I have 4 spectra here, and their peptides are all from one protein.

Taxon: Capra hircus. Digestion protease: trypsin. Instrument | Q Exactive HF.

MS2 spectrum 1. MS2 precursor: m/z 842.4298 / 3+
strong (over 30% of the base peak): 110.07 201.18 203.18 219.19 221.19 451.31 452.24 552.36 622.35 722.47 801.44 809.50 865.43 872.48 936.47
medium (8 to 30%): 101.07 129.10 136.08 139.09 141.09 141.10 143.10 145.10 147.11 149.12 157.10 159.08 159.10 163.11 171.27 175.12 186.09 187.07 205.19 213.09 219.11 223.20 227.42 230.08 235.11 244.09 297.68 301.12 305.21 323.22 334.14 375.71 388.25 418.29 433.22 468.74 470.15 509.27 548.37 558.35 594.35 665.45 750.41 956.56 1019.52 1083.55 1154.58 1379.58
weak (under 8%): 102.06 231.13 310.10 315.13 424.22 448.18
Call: (itraq8)-M(ox)GIQDAFADNADFSGLTK(itraq8)
Match probability: 0.99
Fragment assignments: 101.07 is imm Q, 315.13 is int(QDA), 448.18 is int(FADN), 451.31 is y1+, 452.24 is b1+, 509.27 is b2+, 552.36 is y2+, 558.35 is b3-CH4SO+, 594.35 is a3+, 622.35 is b3+, 665.45 is y3+, 722.47 is y4+, 750.41 is b4+, 801.44 is b5-CH4SO+, 809.50 is y5+, 865.43 is b5+, 872.48 is b6-CH4SO+, 936.47 is b6+, 956.56 is y6+, 1083.55 is b7+, 1154.58 is b8+

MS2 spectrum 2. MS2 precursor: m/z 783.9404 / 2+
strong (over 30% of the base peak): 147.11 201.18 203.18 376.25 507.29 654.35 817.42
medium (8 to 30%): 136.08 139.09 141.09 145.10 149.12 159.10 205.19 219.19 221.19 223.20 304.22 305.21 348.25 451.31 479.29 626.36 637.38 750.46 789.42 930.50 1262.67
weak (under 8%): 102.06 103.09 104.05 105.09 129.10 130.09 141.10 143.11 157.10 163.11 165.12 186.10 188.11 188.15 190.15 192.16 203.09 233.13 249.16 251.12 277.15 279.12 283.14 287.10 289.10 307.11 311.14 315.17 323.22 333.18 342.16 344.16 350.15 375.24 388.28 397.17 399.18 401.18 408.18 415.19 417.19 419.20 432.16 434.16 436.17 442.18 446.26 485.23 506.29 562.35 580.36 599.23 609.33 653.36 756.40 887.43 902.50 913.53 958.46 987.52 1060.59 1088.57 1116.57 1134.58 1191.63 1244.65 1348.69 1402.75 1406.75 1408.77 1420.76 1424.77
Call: (itraq8)-AMFYIGEK(itraq8)
Match probability: 0.99
Fragment assignments: 102.06 is imm E, 104.05 is imm M, 136.08 is imm Y, 249.16 is int(YI-CO), 251.12 is int(MF-CO), 277.15 is int(YI), 279.12 is int(MF), 283.14 is int(FY-CO), 305.21 is tag ion, 311.14 is int(FY), 348.25 is a1+, 376.25 is b1+, 442.18 is int(MFY), 451.31 is y1+, 479.29 is a2+, 507.29 is b2+, 562.35 is y2-H2O+, 580.36 is y2+, 626.36 is a3+, 637.38 is y3+, 654.35 is b3+, 750.46 is y4+, 789.42 is a4+, 817.42 is b4+, 902.50 is a5+, 913.53 is y5+, 930.50 is b5+, 987.52 is b6+, 1060.59 is y6+, 1088.57 is a7+, 1116.57 is b7+, 1191.63 is y7+

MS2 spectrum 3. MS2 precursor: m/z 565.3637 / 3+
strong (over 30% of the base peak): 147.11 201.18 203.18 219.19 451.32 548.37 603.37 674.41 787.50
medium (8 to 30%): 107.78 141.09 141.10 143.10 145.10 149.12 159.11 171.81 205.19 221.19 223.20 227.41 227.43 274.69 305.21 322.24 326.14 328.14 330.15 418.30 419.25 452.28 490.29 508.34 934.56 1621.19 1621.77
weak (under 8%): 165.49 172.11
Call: (itraq8)-NALALFVLPK(itraq8)
Match probability: 0.99
Fragment assignments: 274.69 is y2++, 419.25 is b1+, 451.32 is y1+, 490.29 is b2+, 548.37 is y2+, 603.37 is b3+, 674.41 is b4+, 787.50 is b5+, 934.56 is b6+

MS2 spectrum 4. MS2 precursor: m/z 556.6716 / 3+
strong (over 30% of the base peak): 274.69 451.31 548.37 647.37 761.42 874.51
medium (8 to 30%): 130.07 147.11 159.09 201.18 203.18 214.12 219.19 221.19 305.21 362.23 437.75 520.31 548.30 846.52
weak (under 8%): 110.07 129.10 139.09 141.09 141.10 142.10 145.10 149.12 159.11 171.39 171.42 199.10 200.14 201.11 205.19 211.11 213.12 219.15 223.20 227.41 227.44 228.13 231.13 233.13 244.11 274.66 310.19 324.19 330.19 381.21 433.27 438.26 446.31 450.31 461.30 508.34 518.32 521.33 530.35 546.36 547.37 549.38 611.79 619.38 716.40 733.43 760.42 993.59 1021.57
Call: (itraq8)-GWVNLFVPK(itraq8)
Match probability: 0.99
Fragment assignments: 159.09 is imm W, 274.69 is y2++, 362.23 is b1+, 451.31 is y1+, 520.31 is a2+, 530.35 is y2-H2O+, 548.37 is y2+, 619.38 is a3+, 647.37 is b3+, 733.43 is a4+, 761.42 is b4+, 874.51 is b5+, 1021.57 is b6+

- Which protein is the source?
  Thyroxine-binding globulin (SERPINA7, A0A452EC15).

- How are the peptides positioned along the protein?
  NALALFVLPK (286-295), GWVNLFVPK (321-329), MGIQDAFADNADFSGLTK (345-362), AMFYIGEK (375-382).

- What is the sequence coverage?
  They cover 10% of the protein, 45 of its 435 residues.